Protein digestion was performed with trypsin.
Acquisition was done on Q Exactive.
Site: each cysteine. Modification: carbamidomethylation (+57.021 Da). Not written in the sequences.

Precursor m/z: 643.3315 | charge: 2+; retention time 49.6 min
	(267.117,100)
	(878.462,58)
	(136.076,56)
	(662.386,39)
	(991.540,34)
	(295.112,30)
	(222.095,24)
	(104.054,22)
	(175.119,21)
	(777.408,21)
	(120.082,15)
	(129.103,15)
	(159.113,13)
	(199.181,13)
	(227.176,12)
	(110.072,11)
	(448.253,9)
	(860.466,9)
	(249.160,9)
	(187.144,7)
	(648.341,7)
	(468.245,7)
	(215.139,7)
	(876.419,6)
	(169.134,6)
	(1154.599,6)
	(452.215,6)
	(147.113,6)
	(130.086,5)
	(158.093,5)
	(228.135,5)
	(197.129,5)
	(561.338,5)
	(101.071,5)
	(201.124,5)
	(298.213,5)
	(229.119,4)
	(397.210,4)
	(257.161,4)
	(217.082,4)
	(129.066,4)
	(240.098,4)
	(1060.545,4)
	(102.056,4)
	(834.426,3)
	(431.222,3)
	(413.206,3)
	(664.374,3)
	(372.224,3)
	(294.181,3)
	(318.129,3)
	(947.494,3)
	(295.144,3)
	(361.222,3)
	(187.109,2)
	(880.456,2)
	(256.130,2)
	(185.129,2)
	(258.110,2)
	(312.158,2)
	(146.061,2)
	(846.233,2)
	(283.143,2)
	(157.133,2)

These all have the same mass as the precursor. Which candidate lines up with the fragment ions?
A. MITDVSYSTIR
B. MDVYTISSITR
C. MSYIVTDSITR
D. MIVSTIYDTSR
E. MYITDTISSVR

Candidate E.

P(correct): 99%
Fragment annotation:
imm(M) 104.054
imm(Y) 136.076
y1-NH3 158.093
int(SV-CO) 159.113
y1 175.119
int(SV) 187.109
int(IT-CO) 187.144
int(IT-H2O) 197.129
int(IS) 201.124
int(IT) 215.139
int(TD) 217.082
y2-NH3 257.161
a2 267.117
b2 295.112
int(TDT) 318.129
y3 361.222
y4-NH3 431.222
y4 448.253
y5 561.338
y6 662.386
y7 777.408
y8 878.462
y9 991.540
y10 1154.599